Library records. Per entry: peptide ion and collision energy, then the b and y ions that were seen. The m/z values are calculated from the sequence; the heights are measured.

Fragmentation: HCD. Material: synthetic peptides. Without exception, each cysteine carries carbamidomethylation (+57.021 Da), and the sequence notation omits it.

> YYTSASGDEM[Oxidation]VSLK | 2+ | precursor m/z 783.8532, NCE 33
* 147.113/21 = y1
* 260.197/9 = y2
* 327.134/99 = b2
* 347.229/49 = y3
* 428.182/23 = b3
* 446.297/13 = y4
* 593.333/17 = y5
* 722.375/26 = y6
* 837.402/11 = y7
* 894.424/46 = y8
* 981.456/100 = y9
* 1052.493/44 = y10
* 1139.525/64 = y11
* 1240.573/74 = y12
* 1403.636/6 = y13

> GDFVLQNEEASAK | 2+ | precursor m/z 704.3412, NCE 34
* 147.113/75 = y1
* 218.150/13 = y2
* 305.182/19 = y3
* 320.124/100 = b3
* 376.219/21 = y4
* 419.193/12 = b4
* 505.262/21 = y5
* 634.304/10 = y6
* 748.347/43 = y7
* 876.406/55 = y8
* 989.490/93 = y9
* 1088.558/20 = y10

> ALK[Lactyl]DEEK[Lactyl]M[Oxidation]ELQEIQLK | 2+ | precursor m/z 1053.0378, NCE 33
* 147.113/45 = y1
* 185.128/28 = b2
* 260.197/63 = y2
* 385.245/100 = b3
* 388.255/81 = y3
* 500.271/27 = b4
* 501.340/75 = y4
* 629.314/12 = b5
* 630.382/71 = y5
* 758.357/16 = b6
* 758.441/57 = y6
* 871.525/44 = y7
* 958.473/11 = b7
* 1000.567/57 = y8
* 1105.508/11 = b8
* 1147.603/46 = y9
* 1234.551/11 = b9
* 1347.719/43 = y10
* 1476.761/26 = y11
* 1605.804/16 = y12
* 1720.831/34 = y13

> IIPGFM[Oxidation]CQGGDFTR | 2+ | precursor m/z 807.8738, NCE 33
* 175.119/34 = y1
* 227.175/16 = b2
* 276.167/12 = y2
* 423.235/71 = y3
* 538.262/7 = y4
* 595.283/21 = y5
* 646.263/9 = y11++
* 652.305/100 = y6
* 780.363/44 = y7
* 1077.486/4 = b10
* 1291.519/16 = y11

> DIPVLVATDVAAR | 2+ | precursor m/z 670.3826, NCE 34
* 175.119/12 = y1
* 229.118/8 = b2
* 246.156/3 = y2
* 317.193/4 = y3
* 326.171/12 = b3
* 416.262/25 = y4
* 425.239/11 = b4
* 458.267/1 = y9++
* 531.289/8 = y5
* 538.324/5 = b5
* 556.327/8 = y11++
* 632.336/26 = y6
* 637.392/1 = b6
* 703.373/86 = y7
* 802.442/84 = y8
* 915.526/100 = y9
* 1014.594/20 = y10
* 1094.609/1 = b11
* 1111.647/32 = y11

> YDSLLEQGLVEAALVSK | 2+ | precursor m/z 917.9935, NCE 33
* 147.113/15 = y1
* 234.145/54 = y2
* 279.098/75 = b2
* 333.213/34 = y3
* 366.130/100 = b3
* 446.297/30 = y4
* 479.214/22 = b4
* 517.334/30 = y5
* 588.372/34 = y6
* 592.298/6 = b5
* 622.348/2 = y12++
* 717.414/37 = y7
* 721.340/3 = b6
* 816.483/34 = y8
* 849.399/4 = b7
* 906.420/4 = b8
* 929.567/15 = y9
* 986.588/77 = y10
* 1019.504/2 = b9
* 1114.647/39 = y11
* 1118.573/3 = b10
* 1243.689/66 = y12
* 1247.615/4 = b11
* 1356.773/32 = y13
* 1469.857/4 = y14
* 1556.889/2 = y15

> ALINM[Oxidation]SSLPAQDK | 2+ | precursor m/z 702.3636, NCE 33
* 147.113/15 = y1
* 185.128/27 = b2
* 262.140/8 = y2
* 298.213/6 = b3
* 336.190/2 = y6++
* 390.198/8 = y3
* 412.255/3 = b4
* 461.235/14 = y4
* 496.740/2 = y9++
* 553.761/5 = y10++
* 558.288/100 = y5
* 559.291/21 = b5
* 610.303/1 = y11++
* 666.845/1 = y12++
* 671.372/14 = y6
* 733.355/2 = b7
* 758.404/19 = y7
* 845.436/39 = y8
* 846.439/13 = b8
* 992.472/15 = y9
* 1106.515/28 = y10
* 1219.599/6 = y11
* 1257.614/1 = b12

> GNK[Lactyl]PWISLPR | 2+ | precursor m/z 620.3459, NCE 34
* 172.072/5 = b2
* 175.119/4 = y1
* 272.172/10 = y2
* 372.188/28 = b3
* 385.256/3 = y3
* 386.229/1 = y6++
* 434.756/5 = y7++
* 469.241/1 = b4
* 472.288/18 = y4
* 534.814/4 = y8++
* 585.372/12 = y5
* 768.404/1 = b6
* 771.451/13 = y6
* 868.504/100 = y7
* 1068.620/3 = y8

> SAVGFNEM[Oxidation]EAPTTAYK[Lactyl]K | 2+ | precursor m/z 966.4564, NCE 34
* 147.113/21 = y1
* 159.076/18 = b2
* 258.145/22 = b3
* 315.166/24 = b4
* 347.229/72 = y2
* 510.292/38 = y3
* 581.329/14 = y4
* 682.377/15 = y5
* 880.477/100 = y7
* 951.515/20 = y8
* 1080.557/17 = y9